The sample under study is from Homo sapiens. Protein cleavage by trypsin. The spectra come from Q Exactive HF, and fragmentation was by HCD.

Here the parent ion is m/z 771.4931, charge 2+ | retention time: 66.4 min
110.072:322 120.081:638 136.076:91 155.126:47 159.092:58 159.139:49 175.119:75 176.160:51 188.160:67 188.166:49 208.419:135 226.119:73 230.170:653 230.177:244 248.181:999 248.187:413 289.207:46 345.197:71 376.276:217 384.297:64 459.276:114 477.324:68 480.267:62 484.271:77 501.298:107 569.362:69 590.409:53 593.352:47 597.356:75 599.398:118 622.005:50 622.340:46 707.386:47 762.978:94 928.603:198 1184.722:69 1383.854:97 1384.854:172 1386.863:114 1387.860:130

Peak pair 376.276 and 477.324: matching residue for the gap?
A difference of 101.048 is observed; it matches threonine (T), residue mass 101.048.

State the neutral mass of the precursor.
1540.972 Da, the result of (m/z minus 1.00728) times 2.

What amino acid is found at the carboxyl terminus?
It is lysine (K).

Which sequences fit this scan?
[TMT6plex]-DRIPQILTK[TMT6plex]
Assignment confidence: 99%
Other candidates: none

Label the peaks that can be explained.
tag ion 230.17
b1 345.20
y1 376.28
y2 477.32
b2-NH3 484.27
b2 501.30
y3 590.41
b3-NH3 597.36
y8(2+) 599.40
parent-NH3(2+) 762.98
y6 928.60

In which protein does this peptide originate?
Damage-control phosphatase ARMT1 (ARMT1, Q9H993), residues 23 to 31.

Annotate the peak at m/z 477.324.
The ion observed at m/z 477.324 is y2. It represents the last 2 residues (TK), charge 1+.

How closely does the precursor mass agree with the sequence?
Theoretical m/z 771.4926; mass error +0.6 ppm.